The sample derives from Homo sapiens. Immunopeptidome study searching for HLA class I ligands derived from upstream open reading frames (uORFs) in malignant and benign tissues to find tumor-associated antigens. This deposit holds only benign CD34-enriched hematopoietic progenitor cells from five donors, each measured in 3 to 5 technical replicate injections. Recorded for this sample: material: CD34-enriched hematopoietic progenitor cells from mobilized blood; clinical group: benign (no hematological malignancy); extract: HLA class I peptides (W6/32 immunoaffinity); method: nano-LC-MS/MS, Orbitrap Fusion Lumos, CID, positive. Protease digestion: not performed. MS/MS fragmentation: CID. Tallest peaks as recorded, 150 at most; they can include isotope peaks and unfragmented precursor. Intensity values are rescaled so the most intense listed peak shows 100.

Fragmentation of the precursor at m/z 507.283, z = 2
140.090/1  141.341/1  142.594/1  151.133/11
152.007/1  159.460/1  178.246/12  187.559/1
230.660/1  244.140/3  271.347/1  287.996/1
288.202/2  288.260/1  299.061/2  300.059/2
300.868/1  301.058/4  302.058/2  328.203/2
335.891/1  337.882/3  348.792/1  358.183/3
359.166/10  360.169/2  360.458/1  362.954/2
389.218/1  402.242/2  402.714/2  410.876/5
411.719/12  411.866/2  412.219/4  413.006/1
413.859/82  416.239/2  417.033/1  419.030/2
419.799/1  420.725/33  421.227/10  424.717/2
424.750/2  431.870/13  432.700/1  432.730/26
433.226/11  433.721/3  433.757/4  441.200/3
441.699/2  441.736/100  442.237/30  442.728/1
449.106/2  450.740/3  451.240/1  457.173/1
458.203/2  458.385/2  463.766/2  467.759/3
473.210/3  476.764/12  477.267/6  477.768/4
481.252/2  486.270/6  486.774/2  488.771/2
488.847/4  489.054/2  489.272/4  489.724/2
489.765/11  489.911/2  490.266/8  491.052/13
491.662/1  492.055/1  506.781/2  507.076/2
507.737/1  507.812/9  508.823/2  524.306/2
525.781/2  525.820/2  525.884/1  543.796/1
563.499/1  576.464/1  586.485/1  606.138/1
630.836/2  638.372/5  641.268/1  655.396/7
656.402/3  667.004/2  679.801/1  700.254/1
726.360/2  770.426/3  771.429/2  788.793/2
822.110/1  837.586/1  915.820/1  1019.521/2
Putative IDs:
1) SRDNPRRL: very strong
Chemical formula: C40H72N18O13
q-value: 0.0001
Organism: Homo sapiens
Measured neutral mass: 1012.551 Da
Residues the ladder does not order: P5-R6
Interpreted peaks: 441.736 b7 2+, 442.237 b7 2+ iso1, 432.730 b7-H2O 2+, 433.226 b7-NH3 2+, 359.166 b3, 655.396 y5, 638.372 y5-NH3, 770.426 y6, 244.140 b2, 473.210 b4, 656.402 y5 iso1, 726.360 b6, 360.169 b3 iso1, 771.429 y6 iso1, 328.203 y5 2+, 288.202 y2, 463.766 y7 2+, 524.306 int NPRR